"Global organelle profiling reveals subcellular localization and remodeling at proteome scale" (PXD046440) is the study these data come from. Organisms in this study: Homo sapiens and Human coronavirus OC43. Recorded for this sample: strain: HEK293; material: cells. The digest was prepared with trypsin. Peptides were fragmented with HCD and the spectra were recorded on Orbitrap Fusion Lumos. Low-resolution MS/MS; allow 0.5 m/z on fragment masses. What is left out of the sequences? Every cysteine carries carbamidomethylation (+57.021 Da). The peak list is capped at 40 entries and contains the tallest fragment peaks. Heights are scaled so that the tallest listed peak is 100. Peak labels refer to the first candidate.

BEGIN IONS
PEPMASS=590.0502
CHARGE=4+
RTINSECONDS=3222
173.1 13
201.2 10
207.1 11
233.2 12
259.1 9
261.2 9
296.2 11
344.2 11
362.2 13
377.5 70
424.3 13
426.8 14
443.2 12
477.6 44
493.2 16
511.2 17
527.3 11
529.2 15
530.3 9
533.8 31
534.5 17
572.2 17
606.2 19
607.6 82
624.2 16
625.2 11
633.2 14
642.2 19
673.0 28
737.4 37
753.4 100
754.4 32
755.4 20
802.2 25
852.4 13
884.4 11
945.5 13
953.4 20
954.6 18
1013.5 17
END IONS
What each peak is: b3-H2O at 296.2, y6 2+ at 377.5, y7 2+ at 426.8, y8 2+ at 477.6, b5-H2O at 511.2, y4 at 527.3, b5 at 529.2, y9 2+ at 533.8, y10 2+ at 607.6, b6-H2O at 624.2, b6 at 642.2, y11 2+ at 673.0, y12 2+ at 737.4, y6 at 753.4, y6 M+1 at 754.4, y13 2+ at 802.2, y7 at 852.4, b8 at 884.4, y8 at 953.4, b9 at 1013.5
Potential peptides:
- EPSQSLLEEMFLTVPESHRK 99%
Molecular formula: C103H165N27O34S; Precursor error: -0.7 ppm; Matched intensity: 70%; Species: Homo sapiens